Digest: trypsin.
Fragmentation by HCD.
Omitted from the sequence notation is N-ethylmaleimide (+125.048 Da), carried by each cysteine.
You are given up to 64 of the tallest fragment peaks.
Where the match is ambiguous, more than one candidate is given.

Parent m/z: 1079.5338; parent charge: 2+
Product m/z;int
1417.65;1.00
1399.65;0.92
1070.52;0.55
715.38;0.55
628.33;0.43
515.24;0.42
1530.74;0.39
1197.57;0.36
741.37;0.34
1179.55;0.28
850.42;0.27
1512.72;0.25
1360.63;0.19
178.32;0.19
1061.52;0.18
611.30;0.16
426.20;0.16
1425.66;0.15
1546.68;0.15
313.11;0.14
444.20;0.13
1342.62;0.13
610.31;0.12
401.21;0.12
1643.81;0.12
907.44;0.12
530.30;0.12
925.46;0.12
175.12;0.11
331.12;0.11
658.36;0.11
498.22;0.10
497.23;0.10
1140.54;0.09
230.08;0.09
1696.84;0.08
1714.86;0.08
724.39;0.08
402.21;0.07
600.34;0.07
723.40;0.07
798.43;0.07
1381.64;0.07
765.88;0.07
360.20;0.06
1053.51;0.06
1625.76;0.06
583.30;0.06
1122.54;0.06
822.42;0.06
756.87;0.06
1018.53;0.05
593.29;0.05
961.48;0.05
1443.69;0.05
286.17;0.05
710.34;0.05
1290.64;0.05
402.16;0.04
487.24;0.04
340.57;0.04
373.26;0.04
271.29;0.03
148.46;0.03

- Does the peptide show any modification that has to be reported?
  Yes, the peptide is modified: oxidation on H14.

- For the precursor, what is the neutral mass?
  The m/z less the proton mass (1.00728), all multiplied by 2, is 2157.053 Da.

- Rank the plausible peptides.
  NDTLALIGYGSQGH[Oxidation]GQGLNAR, probability 90%

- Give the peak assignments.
  175.12 is y(1), 230.08 is b(2), 286.17 is int TLA, 313.11 is b(3)-H2O, 331.12 is b(3), 360.20 is y(3), 426.20 is b(4)-H2O, 444.20 is b(4), 497.23 is b(5)-H2O, 498.22 is b(5)-NH3, 515.24 is b(5), 530.30 is y(5), 600.34 is a(6), 610.31 is b(6)-H2O, 611.30 is b(6)-NH3, 628.33 is b(6), 658.36 is y(6), 715.38 is y(7), 723.40 is b(7)-H2O, 724.39 is b(7)-NH3, 756.87 is y(15)-H2O++, 765.88 is y(15)++, 798.43 is b(8), 822.42 is y(16)++, 925.46 is y(9), 961.48 is b(9), 1018.53 is b(10), 1053.51 is y(10), 1070.52 is parent-H2O++, 1122.54 is y(11)-H2O, 1140.54 is y(11), 1179.55 is y(12)-H2O, 1197.57 is y(12), 1290.64 is b(13), 1342.62 is y(13)-H2O, 1360.63 is y(13), 1399.65 is y(14)-H2O, 1417.65 is y(14), 1425.66 is b(14)-H2O, 1443.69 is b(14), 1512.72 is y(15)-H2O, 1530.74 is y(15), 1643.81 is y(16), 1696.84 is y(17)-H2O, 1714.86 is y(17)

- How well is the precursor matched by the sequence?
  The mass error is -1.5 ppm, as the calculated m/z is 1079.5354.

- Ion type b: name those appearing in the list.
  b2, b3, b4, b5, b6, b8, b9, b10, b13 and b14.